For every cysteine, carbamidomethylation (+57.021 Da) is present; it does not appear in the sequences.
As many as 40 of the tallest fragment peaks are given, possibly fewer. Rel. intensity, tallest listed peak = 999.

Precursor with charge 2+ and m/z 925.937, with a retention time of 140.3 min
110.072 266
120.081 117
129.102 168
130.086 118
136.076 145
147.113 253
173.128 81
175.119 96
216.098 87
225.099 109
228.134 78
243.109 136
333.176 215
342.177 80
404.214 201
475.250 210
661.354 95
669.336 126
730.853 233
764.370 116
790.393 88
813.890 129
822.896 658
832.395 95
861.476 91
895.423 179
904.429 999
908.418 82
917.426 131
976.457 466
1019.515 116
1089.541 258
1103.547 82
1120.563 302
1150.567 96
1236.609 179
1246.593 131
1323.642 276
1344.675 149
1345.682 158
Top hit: [Carbamyl]-YPSHSFIGEESVAAGEK
Certainty: near certain, 99%
Elemental formula: C81H119N21O29; Theoretical neutral mass: 1849.8483 Da; Intensity explained: 58%; Backbone bonds with an ion: 12 of 16; Taxon: Homo sapiens; Precursor neutral mass: 1849.859 Da; Order not fixed by the main ion series: P2-S3, G8-E9, S11-V12, G15-E16
Peaks accounted for:
m/z 110.072: immonium H
m/z 120.081: immonium F
m/z 129.102: y1-H2O+
m/z 130.086: y1-NH3+
m/z 136.076: immonium Y
m/z 147.113: y1+
m/z 225.099: int SH
m/z 333.176: y3+
m/z 404.214: y4+
m/z 475.250: y5+
m/z 661.354: y7+
m/z 669.336: int PSHSFI
m/z 730.853: y14++
m/z 790.393: y8+
m/z 813.890: y16-H2O++
m/z 822.896: y16++
m/z 917.426: precursor-NH3++
m/z 976.457: y10+
m/z 1089.541: y11+
m/z 1236.609: y12+
m/z 1323.642: y13+

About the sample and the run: Origin (species): Homo sapiens. Sample conditions: material: cell line; strain: KURAMOCHI. Proteins were proteolysed with trypsin. Fragmentation was done with HCD.